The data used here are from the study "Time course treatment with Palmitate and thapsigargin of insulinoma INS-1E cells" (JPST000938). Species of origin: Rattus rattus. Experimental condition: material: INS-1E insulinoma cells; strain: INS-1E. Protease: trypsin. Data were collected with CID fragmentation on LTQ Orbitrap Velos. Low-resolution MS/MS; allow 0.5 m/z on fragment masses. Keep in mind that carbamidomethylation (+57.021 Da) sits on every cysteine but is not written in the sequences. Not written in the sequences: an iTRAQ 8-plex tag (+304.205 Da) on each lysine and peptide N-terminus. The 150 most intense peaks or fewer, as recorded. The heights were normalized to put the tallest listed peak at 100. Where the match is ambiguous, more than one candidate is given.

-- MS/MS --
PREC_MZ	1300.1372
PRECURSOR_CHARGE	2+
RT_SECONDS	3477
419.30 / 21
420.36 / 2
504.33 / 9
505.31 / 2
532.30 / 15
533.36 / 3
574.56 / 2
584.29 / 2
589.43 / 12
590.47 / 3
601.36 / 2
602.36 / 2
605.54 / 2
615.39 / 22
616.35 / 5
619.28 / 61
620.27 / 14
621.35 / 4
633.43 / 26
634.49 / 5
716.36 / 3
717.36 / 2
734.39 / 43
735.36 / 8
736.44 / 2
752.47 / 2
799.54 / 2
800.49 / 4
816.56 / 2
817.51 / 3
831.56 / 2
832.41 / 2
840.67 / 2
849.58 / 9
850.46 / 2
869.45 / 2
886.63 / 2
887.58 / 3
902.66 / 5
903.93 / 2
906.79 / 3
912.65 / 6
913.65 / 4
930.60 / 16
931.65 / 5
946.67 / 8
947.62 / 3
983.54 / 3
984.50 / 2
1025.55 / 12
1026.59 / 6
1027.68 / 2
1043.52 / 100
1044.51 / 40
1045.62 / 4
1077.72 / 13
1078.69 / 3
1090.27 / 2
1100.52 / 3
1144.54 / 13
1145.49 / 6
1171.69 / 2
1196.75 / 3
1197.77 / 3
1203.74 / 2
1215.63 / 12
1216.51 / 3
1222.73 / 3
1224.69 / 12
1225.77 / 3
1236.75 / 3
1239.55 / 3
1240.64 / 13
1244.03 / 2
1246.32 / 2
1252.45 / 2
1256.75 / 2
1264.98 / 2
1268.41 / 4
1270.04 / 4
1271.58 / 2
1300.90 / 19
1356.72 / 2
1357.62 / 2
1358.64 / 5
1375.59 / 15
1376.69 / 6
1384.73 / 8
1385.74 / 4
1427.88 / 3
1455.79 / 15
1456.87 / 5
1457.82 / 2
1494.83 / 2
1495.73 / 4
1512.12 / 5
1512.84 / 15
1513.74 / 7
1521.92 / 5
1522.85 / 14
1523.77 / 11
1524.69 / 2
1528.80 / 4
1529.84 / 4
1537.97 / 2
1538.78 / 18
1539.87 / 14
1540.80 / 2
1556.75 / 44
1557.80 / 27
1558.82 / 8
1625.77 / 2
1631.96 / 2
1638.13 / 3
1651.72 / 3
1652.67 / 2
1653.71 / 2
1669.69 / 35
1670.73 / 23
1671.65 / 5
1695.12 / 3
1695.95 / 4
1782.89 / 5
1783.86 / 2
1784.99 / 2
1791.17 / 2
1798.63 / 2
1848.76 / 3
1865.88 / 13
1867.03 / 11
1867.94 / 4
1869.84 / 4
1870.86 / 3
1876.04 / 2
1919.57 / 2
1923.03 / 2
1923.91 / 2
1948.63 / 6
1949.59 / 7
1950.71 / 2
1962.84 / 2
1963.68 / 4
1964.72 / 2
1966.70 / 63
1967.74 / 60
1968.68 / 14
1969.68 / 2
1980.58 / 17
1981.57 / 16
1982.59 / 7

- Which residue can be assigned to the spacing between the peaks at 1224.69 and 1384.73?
  Subtraction gives 160.04, which matches the residue mass of cysteine (C) with carbamidomethylation (160.03).

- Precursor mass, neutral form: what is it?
  The expression (m/z − 1.00728) × 2 evaluates to 2598.260 Da.

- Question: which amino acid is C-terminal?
  Residue: arginine (R).

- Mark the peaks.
  619.28 y5 | 734.39 y6 +D | 1043.52 y9 +PPD | 1144.54 y10 +T | 1215.63 y11 +A | 1375.59 y12 +C | 1522.85 y13 +F | 1669.69 y14 +F | 1782.89 y15 +I | 1869.84 y16 +S | 1966.70 y17 +P | 419.30 b1 +N | 532.30 b2 +L | 633.43 b3 +T | 817.51 b5 +PS | 930.60 b6 +I | 1077.72 b7 +F | 1224.69 b8 +F | 1384.73 b9 +C | 1455.79 b10 +A | 1556.75 b11 +T | 1865.88 b14 +PPD | 601.36 y5-H2O | 602.36 y5-NH3 | 716.36 y6-H2O | 832.41 y7-NH3 | 1357.62 y12-H2O | 1358.64 y12-NH3 | 1651.72 y14-H2O | 615.39 b3-H2O | 799.54 b5-H2O | 800.49 b5-NH3 | 912.65 b6-H2O | 1538.78 b11-H2O | 504.33 a2 | 902.66 a6 | 1196.75 a8 | 1528.80 a11 | 1025.55 y9-H2O or y18-H2O²⁺ | 420.36 b1 13C | 533.36 b2 13C | 620.27 y5 13C | 634.49 b3 13C | 735.36 y6 13C | 931.65 b6 13C | 1044.51 y9 13C | 1078.69 b7 13C | 1145.49 y10 13C | 1216.51 y11 13C | 1225.77 b8 13C | 1376.69 y12 13C | 1385.74 b9 13C | 1456.87 b10 13C | 1523.77 y13 13C | 1539.87 b11-H2O 13C | 1557.80 b11 13C | 1670.73 y14 13C | 1783.86 y15 13C | 1867.03 b14 13C | 1870.86 y16 13C | 1967.74 y17 13C

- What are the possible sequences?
  NLTPSIFFCATPPDDGNLCR
Probability: 99%
Competing matches: none in contention